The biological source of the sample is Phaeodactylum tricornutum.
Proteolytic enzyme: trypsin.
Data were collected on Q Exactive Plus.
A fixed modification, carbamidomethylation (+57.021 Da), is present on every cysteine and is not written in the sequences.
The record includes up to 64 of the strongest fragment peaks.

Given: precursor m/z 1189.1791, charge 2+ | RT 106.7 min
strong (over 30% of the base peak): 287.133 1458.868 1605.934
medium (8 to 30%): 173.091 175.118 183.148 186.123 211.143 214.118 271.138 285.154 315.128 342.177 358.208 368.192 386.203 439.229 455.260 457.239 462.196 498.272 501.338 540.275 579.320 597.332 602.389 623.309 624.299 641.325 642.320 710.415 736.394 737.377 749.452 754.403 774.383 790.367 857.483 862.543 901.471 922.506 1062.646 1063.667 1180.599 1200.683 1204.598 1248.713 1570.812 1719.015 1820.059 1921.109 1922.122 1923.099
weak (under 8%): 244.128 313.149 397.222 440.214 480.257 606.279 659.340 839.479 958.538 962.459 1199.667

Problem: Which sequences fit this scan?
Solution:
1. TANVATTLFPLWTVLFTGLALK (confidence 99%)

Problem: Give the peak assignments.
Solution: 1458.868 (y13); 1605.934 (y14); 287.133 (b3); 386.203 (b4); 749.452 (y7); 862.543 (y8); 602.389 (y6); 358.208 (a4); 457.239 (b5); 641.325 (b7-H2O); 1719.015 (y15); 285.154 (internal ANV); 754.403 (b8-H2O); 214.118 (internal NV); 501.338 (y5); 1922.122 (y17+i); 439.229 (b5-H2O); 173.091 (b2); 211.143 (internal PL); 183.148 (internal PL-CO); 1820.059 (y16); 1062.646 (y10); 186.123 (internal NV-CO); 540.275 (b6-H2O); 498.272 (internal PLWT); 1921.109 (y17); 368.192 (b4-H2O); 901.471 (b9-H2O); 440.214 (b5-NH3); 659.340 (b7); 397.222 (internal PLW)

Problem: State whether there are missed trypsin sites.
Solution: Missed cleavages: none.

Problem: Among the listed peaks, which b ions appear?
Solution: b2, b3, b4, b5 and b7.

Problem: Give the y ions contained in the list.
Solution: y5, y6, y7, y8, y10, y13, y14, y15, y16 and y17.

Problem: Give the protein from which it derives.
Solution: Uncharacterized protein (PTTT1_LOCUS54890, A0A8J9TPM7), residues 4 to 25.